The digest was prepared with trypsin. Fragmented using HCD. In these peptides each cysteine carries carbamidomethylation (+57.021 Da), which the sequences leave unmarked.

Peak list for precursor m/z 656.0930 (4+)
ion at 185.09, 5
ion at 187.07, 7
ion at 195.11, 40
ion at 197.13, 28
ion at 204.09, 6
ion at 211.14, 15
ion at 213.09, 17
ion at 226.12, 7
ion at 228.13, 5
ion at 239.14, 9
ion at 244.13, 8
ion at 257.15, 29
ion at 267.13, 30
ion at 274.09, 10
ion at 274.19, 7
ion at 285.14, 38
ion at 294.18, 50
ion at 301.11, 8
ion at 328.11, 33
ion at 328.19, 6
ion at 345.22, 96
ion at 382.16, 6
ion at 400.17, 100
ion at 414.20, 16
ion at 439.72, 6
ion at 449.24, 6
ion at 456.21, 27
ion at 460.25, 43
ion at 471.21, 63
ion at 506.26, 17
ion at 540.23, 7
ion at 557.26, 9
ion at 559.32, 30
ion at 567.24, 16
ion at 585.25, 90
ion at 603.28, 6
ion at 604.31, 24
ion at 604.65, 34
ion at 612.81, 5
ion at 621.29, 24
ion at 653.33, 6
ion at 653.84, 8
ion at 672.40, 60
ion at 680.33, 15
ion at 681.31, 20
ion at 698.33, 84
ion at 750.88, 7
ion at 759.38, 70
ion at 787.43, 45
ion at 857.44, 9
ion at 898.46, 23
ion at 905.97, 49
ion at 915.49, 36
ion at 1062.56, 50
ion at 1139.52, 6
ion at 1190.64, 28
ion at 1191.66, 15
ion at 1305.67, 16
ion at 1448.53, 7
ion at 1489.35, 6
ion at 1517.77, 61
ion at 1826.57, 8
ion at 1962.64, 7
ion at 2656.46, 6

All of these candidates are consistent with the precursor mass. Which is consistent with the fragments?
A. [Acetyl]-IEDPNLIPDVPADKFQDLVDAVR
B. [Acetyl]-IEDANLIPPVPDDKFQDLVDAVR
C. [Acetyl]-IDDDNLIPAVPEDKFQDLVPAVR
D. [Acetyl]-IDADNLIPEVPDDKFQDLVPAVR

The answer is B, [Acetyl]-IEDANLIPPVPDDKFQDLVDAVR.

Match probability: 0.99
Peak identities: 400.17 = b3 | 345.22 = y3 | 585.25 = b5 | 698.33 = b6 | 759.38 = y13^2+ | 471.21 = b4 | 1517.77 = y13 | 672.40 = y6 | 294.18 = PPV internal | 1062.56 = y9 | 905.97 = y16^2+ | 787.43 = y7 | 460.25 = y4 | 195.11 = PP internal | 285.14 = b2 | 915.49 = y8 | 604.65 = y16^3+ 13C | 328.11 = PDD internal | 267.13 = b2-H2O | 559.32 = y5 | 257.15 = a2 | 197.13 = PV internal | 1190.64 = y10 | 456.21 = PDDK internal | 621.29 = PPVPDD internal | 604.31 = y16^3+ | 898.46 = y8-NH3 | 681.31 = b6-NH3 | 506.26 = PPVPD internal | 213.09 = PD internal | 1305.67 = y11 | 414.20 = DANL internal | 567.24 = b5-H2O | 211.14 = IP internal | 680.33 = b6-H2O | 557.26 = a5 | 857.44 = y15^2+ | 244.13 = DK internal | 301.11 = DAN internal | 274.19 = y2 | 750.88 = y13-NH3^2+ | 187.07 = DA internal | 382.16 = b3-H2O | 328.19 = y3-NH3 | 449.24 = y8-H2O^2+ | 603.28 = PDDKF internal | 653.33 = y11^2+ | 185.09 = PD-CO internal | 228.13 = NL internal